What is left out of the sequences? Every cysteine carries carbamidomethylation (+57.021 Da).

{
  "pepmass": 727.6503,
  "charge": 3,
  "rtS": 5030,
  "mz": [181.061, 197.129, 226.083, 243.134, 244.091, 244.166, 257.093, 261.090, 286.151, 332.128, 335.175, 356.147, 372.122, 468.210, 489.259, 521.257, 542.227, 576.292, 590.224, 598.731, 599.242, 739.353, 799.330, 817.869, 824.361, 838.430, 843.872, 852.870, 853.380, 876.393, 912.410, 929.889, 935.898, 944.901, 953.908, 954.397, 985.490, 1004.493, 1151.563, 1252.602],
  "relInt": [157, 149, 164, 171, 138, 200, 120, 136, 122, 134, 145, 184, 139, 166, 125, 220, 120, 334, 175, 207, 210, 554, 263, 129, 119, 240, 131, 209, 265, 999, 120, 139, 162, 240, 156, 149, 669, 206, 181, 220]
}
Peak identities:
ion	m/z
y7	985.490
y5	739.353
y4	576.292
y6	838.430
y13²⁺	817.869
y3	489.259
y2-NH3	286.151
Assignment: WSDGTPVTAQDFVYSWQR with a calcium ion in place of two protons (+37.947 Da) (unlocalised)
Confidence: 40%

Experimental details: Conditions of this sample: organism: Escherichia coli prey with Bdellovibrio bacteriovorus predator; strain: B. bacteriovorus HD100 Δbd0875 on E. coli S17-1; material: empty bdelloplasts enriched by Percoll gradient; genotype: predator deletion of bd0875 (MIDAS adhesin). The proteins had been digested by trypsin. These are HCD spectra acquired on Q Exactive.